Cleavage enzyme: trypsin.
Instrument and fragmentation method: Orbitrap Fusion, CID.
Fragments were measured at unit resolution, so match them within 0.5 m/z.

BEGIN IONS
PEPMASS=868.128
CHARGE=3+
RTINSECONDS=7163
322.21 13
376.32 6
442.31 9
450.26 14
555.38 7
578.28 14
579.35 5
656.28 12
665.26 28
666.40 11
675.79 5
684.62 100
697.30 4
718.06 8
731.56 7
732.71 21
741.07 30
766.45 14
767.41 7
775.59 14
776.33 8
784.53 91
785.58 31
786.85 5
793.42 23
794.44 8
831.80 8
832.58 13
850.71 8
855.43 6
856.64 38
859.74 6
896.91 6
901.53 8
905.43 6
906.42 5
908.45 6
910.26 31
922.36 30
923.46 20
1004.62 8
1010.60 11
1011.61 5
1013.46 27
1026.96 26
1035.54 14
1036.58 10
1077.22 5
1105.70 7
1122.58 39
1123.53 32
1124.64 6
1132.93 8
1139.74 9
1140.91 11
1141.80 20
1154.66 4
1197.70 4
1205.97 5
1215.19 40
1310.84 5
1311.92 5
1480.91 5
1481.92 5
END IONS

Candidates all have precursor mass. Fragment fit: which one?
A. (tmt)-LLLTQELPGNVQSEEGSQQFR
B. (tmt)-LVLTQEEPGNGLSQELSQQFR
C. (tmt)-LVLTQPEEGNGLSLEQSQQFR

Chosen: C ((tmt)-LVLTQPEEGNGLSLEQSQQFR). Matched b and y ions by option: 4 for A, 15 for B and 18 for C.

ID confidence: 99%
Ion assignments: 322.21 is y2, 442.31 is b2, 450.26 is y3, 555.38 is b3, 578.28 is y4, 579.35 is y4 iso1, 656.28 is b10++ or b4, 665.26 is y5, 666.40 is y5 iso1, 684.62 is b11++, 732.71 is y13++, 741.07 is b12++, 766.45 is b5-H2O, 775.59 is b13-H2O++, 784.53 is b5 or b13++, 793.42 is y6, 794.44 is y6 iso1, 910.26 is y16++, 922.36 is y7, 923.46 is y7 iso1, 1010.60 is b7, 1011.61 is b7 iso1, 1013.46 is b17++, 1035.54 is y8, 1036.58 is y8 iso1, 1077.22 is b18++, 1122.58 is y9, 1123.53 is y9 iso1, 1139.74 is b8, 1310.84 is b10, 1311.92 is b10 iso1, 1480.91 is b12, 1481.92 is b12 iso1